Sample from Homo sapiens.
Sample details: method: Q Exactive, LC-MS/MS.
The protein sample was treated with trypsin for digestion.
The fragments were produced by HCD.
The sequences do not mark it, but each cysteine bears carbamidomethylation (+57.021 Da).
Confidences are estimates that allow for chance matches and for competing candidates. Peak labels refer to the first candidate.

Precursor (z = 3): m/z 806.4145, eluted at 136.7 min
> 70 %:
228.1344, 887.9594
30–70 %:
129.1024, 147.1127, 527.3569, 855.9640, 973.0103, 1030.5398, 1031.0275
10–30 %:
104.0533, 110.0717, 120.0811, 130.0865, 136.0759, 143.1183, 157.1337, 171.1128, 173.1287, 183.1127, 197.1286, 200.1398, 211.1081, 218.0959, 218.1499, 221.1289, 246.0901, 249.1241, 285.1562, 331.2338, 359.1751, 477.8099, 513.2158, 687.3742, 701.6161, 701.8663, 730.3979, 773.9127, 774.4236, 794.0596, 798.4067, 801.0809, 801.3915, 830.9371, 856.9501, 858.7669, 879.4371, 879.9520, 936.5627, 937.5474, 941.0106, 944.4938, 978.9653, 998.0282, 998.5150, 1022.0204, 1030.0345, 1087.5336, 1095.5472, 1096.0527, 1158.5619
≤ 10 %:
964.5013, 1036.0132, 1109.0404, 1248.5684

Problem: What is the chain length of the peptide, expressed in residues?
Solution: The peptide is 23 residues long.

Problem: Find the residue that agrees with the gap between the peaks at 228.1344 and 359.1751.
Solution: Here the gap is 131.0407, a match for methionine (M) with its residue mass of 131.0405.

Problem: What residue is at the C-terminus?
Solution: Lysine, written K.

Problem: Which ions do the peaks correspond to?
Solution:
- immonium M, 104.0533
- y1-H2O, 129.1024
- y1-NH3, 130.0865
- internal GI-CO, 143.1183
- y1, 147.1127
- internal GI, 171.1128
- internal PV, 197.1286
- a2, 200.1398
- b2-NH3, 211.1081
- internal NM-CO, 218.0959
- y2, 218.1499
- b2, 228.1344
- internal NM, 246.0901
- internal NGI, 285.1562
- y3, 331.2338
- b3, 359.1751
- y9²⁺, 477.8099
- b5-NH3, 513.2158
- y5, 527.3569
- y14²⁺, 730.3979
- y15²⁺, 773.9127
- y16²⁺, 830.9371
- y17-CH4SO²⁺, 855.9640
- y17-NH3²⁺, 879.4371
- y17²⁺, 887.9594
- y19-CH4SO²⁺, 941.0106
- y18²⁺, 944.4938
- y19-NH3²⁺, 964.5013
- y19²⁺, 973.0103
- y20-CH4SO²⁺, 998.0282
- y20²⁺, 1030.0345
- y20²⁺ 13C, 1030.5398
- y21²⁺, 1095.5472
- y21²⁺ 13C, 1096.0527

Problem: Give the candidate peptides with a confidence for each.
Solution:
1. INMNGINNSSGM[+15.9949]VDARSIPVLAK [very high]

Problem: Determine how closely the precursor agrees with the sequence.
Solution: Computed m/z 806.4140, giving +0.6 ppm error.